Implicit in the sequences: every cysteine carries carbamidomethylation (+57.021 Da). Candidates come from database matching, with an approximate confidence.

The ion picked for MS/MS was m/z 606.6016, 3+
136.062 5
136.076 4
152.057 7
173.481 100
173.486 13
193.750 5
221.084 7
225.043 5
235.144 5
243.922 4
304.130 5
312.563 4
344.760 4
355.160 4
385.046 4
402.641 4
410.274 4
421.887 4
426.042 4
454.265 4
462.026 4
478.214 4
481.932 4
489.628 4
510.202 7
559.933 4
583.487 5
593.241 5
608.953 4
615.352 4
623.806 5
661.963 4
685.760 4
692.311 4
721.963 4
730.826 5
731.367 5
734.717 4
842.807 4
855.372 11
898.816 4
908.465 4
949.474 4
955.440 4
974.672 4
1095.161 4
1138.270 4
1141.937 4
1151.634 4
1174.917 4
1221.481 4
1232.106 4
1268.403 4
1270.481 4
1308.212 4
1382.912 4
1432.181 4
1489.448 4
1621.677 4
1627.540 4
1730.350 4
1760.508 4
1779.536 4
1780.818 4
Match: FM(ox)TNPQEVYVDDESK (0.90)
Mods: oxidation on M2
Elemental formula: C78H116N18O30S
Calculated mass: 1816.7825 Da
Precursor mass error: +0.2 ppm
Intensity explained: 9%
Bonds covered: 5 of 14
Protein match: RNA helicase (CHLRE_17g719000v5, A8JIJ1)
Location: 237-251
Taxon: Chlamydomonas reinhardtii
Order not fixed by the main ion series: F1-N4, P5-V8, D12-K15
Annotation:
- immonium Y, 136.08
- y(4), 478.21
- b(4), 510.20
- y(5), 593.24
- y(6), 692.31
- y(7), 855.37

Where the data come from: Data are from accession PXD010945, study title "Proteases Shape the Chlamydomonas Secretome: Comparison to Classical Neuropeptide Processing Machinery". Organism of origin: Chlamydomonas reinhardtii. Sample details: material: soluble secretome of mating gametes; extract: SDS-PAGE gel slice, tryptic digest. Cleavage enzyme: trypsin. Setup: Orbitrap Fusion, HCD.